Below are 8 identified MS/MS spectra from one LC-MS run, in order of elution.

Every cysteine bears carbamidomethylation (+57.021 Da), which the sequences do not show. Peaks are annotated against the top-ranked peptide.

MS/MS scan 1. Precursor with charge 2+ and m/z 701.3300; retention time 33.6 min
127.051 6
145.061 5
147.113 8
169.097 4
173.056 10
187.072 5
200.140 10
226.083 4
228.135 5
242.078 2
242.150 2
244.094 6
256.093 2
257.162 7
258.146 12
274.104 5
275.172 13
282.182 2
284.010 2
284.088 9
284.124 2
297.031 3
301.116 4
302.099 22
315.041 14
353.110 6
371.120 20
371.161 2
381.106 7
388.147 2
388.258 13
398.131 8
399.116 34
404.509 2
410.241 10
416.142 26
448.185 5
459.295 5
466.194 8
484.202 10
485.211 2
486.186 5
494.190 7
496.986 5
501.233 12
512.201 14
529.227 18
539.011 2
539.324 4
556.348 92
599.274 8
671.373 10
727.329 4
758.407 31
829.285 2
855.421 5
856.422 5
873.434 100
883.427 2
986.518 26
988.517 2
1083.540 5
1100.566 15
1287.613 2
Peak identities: 147.113 y1 | 275.172 y2 | 388.258 y3 | 459.295 y4 | 556.348 y5 | 671.373 y6 | 758.407 y7 | 873.434 y8 | 986.518 y9 | 1100.566 y10 | 173.056 b2 | 302.099 b3 | 416.142 b4 | 529.227 b5 | 257.162 y2-H2O | 258.146 y2-NH3 | 539.324 y5-NH3 | 855.421 y8-H2O | 1083.540 y10-NH3 | 284.088 b3-H2O | 398.131 b4-H2O | 399.116 b4-NH3 | 512.201 b5-NH3 | 829.285 b8-NH3 | 145.061 a2 | 274.104 a3 | 388.147 a4 | 501.233 a5 | 169.097 internal PA | 187.072 internal GE | 200.140 internal NI-CO | 226.083 internal EN-H2O | 228.135 internal NI | 242.150 internal LQ | 244.094 internal EN | 282.182 internal PAL | 284.124 internal DPA | 301.116 internal GEN | 371.161 internal SDPA | 410.241 internal PALQ | 856.422 y8-H2O M+1
Sequence: N(+0.98)GENIDSDPALQK [99%]
Theoretical neutral mass: 1400.6420 Da
Share of listed intensity explained: 82%

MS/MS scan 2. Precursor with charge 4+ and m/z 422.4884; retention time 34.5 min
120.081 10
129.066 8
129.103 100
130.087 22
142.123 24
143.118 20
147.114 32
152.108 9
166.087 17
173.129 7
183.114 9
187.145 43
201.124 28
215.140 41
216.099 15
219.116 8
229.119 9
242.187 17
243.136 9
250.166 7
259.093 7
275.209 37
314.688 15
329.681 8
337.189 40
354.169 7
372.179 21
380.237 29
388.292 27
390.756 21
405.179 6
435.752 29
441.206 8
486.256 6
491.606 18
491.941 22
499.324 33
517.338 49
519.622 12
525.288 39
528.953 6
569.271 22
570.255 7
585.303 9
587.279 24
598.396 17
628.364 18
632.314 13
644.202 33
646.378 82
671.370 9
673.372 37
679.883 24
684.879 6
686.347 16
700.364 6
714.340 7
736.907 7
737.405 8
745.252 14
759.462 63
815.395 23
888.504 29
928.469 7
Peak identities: 147.114 y1 | 275.209 y2 | 388.292 y3 | 517.338 y4 | 646.378 y5 | 759.462 y6 | 380.237 y6++ | 888.504 y7 | 679.883 y11++ | 736.907 y12++ | 491.606 y12+++ | 525.288 y13+++ | 215.140 b2 | 700.364 b6 | 928.469 b8 | 129.103 y1-H2O | 130.087 y1-NH3 | 499.324 y4-H2O | 250.166 y4-H2O++ | 628.364 y5-H2O | 314.688 y5-H2O++ | 435.752 y7-H2O++ | 671.370 y11-NH3++ | 187.145 a2 | 201.124 internal EV-CO | 216.099 internal TN | 229.119 internal EV | 242.187 internal LK | 243.136 internal EL | 259.093 internal EE | 354.169 internal ELE-H2O | 372.179 internal ELE | 486.256 internal KEVE | 491.941 y12+++ M+1 | 737.405 y12++ M+1
Sequence: LTNNKEVELEELKK [99%]
Theoretical neutral mass: 1685.9200 Da
Share of listed intensity explained: 67%

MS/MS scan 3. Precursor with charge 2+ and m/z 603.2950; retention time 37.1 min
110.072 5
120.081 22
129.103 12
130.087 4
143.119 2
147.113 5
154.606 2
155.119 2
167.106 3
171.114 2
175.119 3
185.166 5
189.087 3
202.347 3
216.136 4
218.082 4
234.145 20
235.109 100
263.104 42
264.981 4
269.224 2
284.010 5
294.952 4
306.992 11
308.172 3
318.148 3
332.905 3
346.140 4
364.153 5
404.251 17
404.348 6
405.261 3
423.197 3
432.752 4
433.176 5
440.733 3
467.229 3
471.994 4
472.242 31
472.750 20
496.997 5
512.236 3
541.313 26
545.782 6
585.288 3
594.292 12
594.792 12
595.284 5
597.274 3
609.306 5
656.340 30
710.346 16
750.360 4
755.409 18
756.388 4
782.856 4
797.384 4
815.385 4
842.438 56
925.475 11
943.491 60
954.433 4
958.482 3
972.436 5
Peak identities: 147.113 y1 | 234.145 y2 | 404.251 y4 | 541.313 y5 | 656.340 y6 | 755.409 y7 | 842.438 y8 | 943.491 y9 | 472.242 y9++ | 545.782 y10++ | 263.104 b2 | 364.153 b3 | 972.436 b9 | 129.103 y1-H2O | 130.087 y1-NH3 | 216.136 y2-H2O | 925.475 y9-H2O | 346.140 b3-H2O | 433.176 b4-H2O | 954.433 b9-H2O | 235.109 a2 | 594.292 precursor-H2O++ | 143.119 internal GI-CO | 171.114 internal GI | 189.087 internal TS | 308.172 internal HGI | 423.197 internal DHGI | 110.072 imm H | 120.081 imm F | 594.792 precursor-H2O++ M+1
Sequence: N(+0.98)FTSVDHGISK [99%]
Theoretical neutral mass: 1204.5724 Da
Share of listed intensity explained: 77%

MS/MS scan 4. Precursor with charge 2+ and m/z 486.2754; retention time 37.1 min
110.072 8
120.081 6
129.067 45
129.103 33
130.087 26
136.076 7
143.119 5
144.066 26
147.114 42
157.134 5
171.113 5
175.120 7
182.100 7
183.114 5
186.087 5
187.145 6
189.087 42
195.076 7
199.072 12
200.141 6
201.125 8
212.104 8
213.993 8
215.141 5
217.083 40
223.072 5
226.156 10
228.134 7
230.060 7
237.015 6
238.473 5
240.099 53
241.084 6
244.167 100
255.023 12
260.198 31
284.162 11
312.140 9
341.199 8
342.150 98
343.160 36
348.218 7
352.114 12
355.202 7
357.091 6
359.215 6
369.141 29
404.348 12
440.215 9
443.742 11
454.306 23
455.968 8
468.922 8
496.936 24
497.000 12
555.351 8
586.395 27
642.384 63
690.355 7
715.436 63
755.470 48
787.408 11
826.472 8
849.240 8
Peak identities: 147.114 y1 | 244.167 y2 | 454.306 y4 | 555.351 y5 | 642.384 y6 | 755.470 y7 | 217.083 b2 | 129.103 y1-H2O | 130.087 y1-NH3 | 226.156 y2-H2O | 199.072 b2-H2O | 189.087 a2
Sequence: N(+0.98)TLSTPLPK [99%]
Theoretical neutral mass: 970.5335 Da
Share of listed intensity explained: 37%

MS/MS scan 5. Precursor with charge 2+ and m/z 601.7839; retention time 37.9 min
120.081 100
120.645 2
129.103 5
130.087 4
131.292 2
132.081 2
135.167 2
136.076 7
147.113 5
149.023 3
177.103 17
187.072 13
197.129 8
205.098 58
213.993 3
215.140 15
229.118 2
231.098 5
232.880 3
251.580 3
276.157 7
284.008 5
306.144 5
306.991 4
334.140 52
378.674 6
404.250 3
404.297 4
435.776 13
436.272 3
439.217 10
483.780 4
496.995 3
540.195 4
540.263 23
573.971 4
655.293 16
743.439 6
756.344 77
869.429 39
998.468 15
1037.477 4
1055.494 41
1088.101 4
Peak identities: 147.113 y1 | 276.157 y2 | 439.217 y3 | 540.263 y4 | 655.293 y5 | 756.344 y6 | 378.674 y6++ | 869.429 y7 | 998.468 y8 | 1055.494 y9 | 205.098 b2 | 334.140 b3 | 129.103 y1-H2O | 130.087 y1-NH3 | 1037.477 y9-H2O | 177.103 a2 | 306.144 a3 | 187.072 internal GE | 197.129 internal IT-H2O | 215.140 internal IT | 120.081 imm F | 136.076 imm Y
Sequence: FGEITDTYQ(+0.98)K [99%]
Theoretical neutral mass: 1201.5503 Da
Share of listed intensity explained: 86%

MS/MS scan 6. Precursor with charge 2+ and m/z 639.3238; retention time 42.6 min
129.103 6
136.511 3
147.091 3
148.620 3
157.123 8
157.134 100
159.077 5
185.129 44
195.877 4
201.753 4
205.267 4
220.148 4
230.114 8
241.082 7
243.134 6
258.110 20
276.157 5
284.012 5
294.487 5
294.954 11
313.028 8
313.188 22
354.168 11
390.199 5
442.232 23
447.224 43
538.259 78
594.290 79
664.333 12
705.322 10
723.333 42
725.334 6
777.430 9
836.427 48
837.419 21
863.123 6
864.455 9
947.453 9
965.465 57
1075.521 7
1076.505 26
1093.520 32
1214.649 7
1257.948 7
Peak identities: 276.157 y2 | 390.199 y3 | 447.224 y4 | 594.290 y5 | 723.333 y6 | 836.427 y7 | 965.465 y8 | 1093.520 y9 | 185.129 b2 | 313.188 b3 | 442.232 b4 | 129.103 y1-H2O | 705.322 y6-H2O | 947.453 y8-H2O | 1075.521 y9-H2O | 1076.505 y9-NH3 | 538.259 y9-H2O++ | 157.134 a2 | 230.114 internal QE-CO | 243.134 internal EL | 258.110 internal QE
Sequence: AIQELQ(+0.98)FGNEK [99%]
Theoretical neutral mass: 1276.6299 Da
Share of listed intensity explained: 80%

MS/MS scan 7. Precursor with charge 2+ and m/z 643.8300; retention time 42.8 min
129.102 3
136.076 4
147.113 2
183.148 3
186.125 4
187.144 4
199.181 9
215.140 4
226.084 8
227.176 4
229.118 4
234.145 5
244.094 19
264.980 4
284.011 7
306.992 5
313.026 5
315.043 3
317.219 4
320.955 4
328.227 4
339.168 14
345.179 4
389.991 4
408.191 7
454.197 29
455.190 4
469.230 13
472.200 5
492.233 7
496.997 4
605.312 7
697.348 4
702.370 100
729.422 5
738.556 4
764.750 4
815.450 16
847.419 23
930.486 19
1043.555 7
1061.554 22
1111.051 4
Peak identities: 147.113 y1 | 234.145 y2 | 492.233 y4 | 605.312 y5 | 702.370 y6 | 815.450 y7 | 930.486 y8 | 1043.555 y9 | 244.094 b2 | 472.200 b4 | 129.102 y1-H2O | 345.179 y3-H2O | 226.084 b2-H2O | 339.168 b3-H2O | 454.197 b4-H2O | 229.118 internal LN(+0.98) | 469.230 internal PIEE
Sequence: ENLN(+0.98)IPIEESK [99%]
Theoretical neutral mass: 1285.6402 Da
Share of listed intensity explained: 64%

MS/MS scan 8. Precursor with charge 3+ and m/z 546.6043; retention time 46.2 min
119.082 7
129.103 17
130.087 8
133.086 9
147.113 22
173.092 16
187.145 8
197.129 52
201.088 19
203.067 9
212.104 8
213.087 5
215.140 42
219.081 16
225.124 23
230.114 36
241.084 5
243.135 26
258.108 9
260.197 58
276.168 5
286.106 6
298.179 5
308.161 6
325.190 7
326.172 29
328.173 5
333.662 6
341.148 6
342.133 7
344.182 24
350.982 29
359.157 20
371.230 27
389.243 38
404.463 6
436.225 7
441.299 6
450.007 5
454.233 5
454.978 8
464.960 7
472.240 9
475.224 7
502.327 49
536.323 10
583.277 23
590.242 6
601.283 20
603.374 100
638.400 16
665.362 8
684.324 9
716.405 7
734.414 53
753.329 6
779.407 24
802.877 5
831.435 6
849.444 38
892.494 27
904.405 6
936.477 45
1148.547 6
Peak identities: 147.113 y1 | 260.197 y2 | 389.243 y3 | 502.327 y4 | 603.374 y5 | 734.414 y6 | 849.444 y7 | 936.477 y8 | 243.135 b2 | 344.182 b3 | 472.240 b4 | 601.283 b5 | 904.405 b8 | 129.103 y1-H2O | 130.087 y1-NH3 | 371.230 y3-H2O | 716.405 y6-H2O | 831.435 y7-H2O | 1148.547 y10-H2O | 225.124 b2-H2O | 326.172 b3-H2O | 454.233 b4-H2O | 583.277 b5-H2O | 684.324 b6-H2O | 215.140 a2 | 203.067 internal SD | 212.104 internal TQ-H2O | 230.114 internal TQ | 258.108 internal QE | 341.148 internal TQE-H2O | 359.157 internal TQE | 475.224 internal MTLE
Sequence: ELTQETSDMTLELK [99%]
Theoretical neutral mass: 1636.7866 Da
Share of listed intensity explained: 69%

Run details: This sample is of Homo sapiens origin. Peptides were produced with trypsin as the protease. Fragmentation type: HCD.